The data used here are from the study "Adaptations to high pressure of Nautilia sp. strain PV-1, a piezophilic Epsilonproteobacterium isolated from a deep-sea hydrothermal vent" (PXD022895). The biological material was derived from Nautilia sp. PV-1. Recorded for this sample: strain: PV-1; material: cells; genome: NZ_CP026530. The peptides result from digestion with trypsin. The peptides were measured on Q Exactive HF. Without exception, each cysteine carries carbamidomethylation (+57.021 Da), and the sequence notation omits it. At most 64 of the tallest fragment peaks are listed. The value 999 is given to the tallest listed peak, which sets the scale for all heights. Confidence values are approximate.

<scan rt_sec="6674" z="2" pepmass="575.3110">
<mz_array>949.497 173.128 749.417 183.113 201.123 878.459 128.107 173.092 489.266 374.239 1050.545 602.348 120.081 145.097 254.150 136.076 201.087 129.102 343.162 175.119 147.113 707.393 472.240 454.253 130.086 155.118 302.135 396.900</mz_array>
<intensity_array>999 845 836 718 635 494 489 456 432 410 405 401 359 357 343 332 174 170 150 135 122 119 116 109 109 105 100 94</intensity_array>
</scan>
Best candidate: VTAEFLDNLK (0.99)
Chemical formula: C52H84N12O17
Calculated mass: 1148.6077 Da
Precursor mass error: -0.3 ppm
Residues the ladder does not order: N8-L9
Matched peaks: Imm-F = 120.08 | y1-H2O = 129.10 | y1-NH3 = 130.09 | int TA-CO = 145.10 | y1 = 147.11 | int TA = 173.09 | a2 = 173.13 | b2-H2O = 183.11 | int AE = 201.09 | b2 = 201.12 | b3-H2O = 254.15 | int TAE = 302.14 | int LDN = 343.16 | y3 = 374.24 | y4-NH3 = 472.24 | y4 = 489.27 | y5 = 602.35 | y6 = 749.42 | y7 = 878.46 | y8 = 949.50 | y9 = 1050.55